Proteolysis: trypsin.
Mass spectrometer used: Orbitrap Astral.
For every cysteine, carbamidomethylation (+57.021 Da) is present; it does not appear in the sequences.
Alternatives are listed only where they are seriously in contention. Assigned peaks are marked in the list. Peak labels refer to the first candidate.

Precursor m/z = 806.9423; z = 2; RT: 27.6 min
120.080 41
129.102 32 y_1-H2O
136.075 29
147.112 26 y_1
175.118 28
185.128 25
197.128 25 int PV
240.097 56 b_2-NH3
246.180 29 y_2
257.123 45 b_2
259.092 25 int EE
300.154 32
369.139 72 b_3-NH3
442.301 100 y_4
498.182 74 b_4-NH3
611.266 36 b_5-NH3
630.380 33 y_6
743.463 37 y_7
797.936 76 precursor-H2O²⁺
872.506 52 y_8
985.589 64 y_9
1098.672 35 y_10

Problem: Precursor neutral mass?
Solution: The value is 1611.870 Da, the product of (m/z − 1.00728) and 2.

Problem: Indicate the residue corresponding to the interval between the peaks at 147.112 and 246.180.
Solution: The spacing of 99.068 matches valine (V), whose residue mass is 99.068.

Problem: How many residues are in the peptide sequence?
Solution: It has 14 residues.

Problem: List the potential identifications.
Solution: {"QQEELLELSTPVVK": 0.99}

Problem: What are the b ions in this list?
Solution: b2.